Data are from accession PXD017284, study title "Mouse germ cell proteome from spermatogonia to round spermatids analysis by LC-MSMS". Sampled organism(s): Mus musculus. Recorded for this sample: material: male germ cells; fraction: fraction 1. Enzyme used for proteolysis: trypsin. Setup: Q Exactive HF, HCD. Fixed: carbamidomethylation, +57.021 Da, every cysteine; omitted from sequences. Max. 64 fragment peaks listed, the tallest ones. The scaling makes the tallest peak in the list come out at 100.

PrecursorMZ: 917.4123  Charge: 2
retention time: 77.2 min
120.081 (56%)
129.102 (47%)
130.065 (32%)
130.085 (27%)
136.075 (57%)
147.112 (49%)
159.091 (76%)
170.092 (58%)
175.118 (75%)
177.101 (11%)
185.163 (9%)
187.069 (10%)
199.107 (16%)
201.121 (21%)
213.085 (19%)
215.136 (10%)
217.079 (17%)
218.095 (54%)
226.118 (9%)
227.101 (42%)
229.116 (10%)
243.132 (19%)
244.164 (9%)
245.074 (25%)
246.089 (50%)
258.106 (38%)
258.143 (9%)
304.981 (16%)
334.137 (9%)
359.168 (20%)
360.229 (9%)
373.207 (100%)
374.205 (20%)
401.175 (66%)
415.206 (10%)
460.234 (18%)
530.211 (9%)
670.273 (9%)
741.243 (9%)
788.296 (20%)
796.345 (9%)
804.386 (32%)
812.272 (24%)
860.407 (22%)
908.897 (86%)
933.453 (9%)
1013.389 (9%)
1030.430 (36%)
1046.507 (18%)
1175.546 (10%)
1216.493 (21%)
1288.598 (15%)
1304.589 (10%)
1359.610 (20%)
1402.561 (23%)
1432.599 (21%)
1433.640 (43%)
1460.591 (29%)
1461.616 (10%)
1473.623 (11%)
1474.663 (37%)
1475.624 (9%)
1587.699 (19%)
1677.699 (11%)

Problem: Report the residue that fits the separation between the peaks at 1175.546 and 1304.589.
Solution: The two peaks differ by 129.043; this matches glutamate (E), residue mass 129.043.

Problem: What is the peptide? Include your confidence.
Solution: REDEEEIEWWWAR
Reliability: almost certain, 99%

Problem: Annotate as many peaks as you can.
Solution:
159.091: imm. W
175.118: y1
401.175: b3
415.206: y3-NH3
530.211: b4
788.296: b6
804.386: y5
908.897: precursor-NH3++
1013.389: b8-NH3
1030.430: b8
1046.507: y7
1175.546: y8
1216.493: b9
1304.589: y9
1402.561: b10
1433.640: y10
1677.699: y12

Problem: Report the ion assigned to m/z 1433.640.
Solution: m/z 1433.640: y10, the last 10 residues (EEEIEWWWAR), charge 1+.